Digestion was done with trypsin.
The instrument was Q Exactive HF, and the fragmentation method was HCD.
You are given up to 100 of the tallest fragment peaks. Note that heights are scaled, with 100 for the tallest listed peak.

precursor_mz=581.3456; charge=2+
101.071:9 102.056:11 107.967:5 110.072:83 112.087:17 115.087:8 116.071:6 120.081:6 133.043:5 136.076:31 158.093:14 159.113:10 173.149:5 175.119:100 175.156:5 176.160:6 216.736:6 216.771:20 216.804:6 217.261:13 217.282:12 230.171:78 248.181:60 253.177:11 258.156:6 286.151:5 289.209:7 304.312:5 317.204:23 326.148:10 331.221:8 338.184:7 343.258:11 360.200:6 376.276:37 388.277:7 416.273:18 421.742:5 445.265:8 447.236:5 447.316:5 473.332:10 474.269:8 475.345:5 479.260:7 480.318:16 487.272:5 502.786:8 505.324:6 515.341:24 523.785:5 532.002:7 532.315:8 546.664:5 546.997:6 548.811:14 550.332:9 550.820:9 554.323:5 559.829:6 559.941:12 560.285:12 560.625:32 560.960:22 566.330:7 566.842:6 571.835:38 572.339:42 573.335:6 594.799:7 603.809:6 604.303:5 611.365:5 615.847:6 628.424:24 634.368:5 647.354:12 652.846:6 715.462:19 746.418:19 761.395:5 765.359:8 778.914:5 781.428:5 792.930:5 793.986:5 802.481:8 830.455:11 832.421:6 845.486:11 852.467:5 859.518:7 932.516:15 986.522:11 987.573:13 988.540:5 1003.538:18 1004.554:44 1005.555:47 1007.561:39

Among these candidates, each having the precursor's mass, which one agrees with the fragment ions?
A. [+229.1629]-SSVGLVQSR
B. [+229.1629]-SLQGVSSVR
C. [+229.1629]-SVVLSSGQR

C ([+229.1629]-SVVLSSGQR). Matched b and y ions by option: 4 for A, 4 for B and 14 for C.

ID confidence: 99%
Matched peaks: y1 = 175.119, y3 = 360.200, y4 = 447.236, y6 = 647.354, y7 = 746.418, y8 = 845.486, b1 = 317.204, b2 = 416.273, b3 = 515.341, b4 = 628.424, b5 = 715.462, b6 = 802.481, b7 = 859.518, b8 = 987.573, y1-NH3 = 158.093, y2-NH3 = 286.151, a1 = 289.209, a2 = 388.277, precursor-H2O++ = 572.339, immonium Q = 101.071, immonium R-NH3 = 112.087, tag ion = 230.171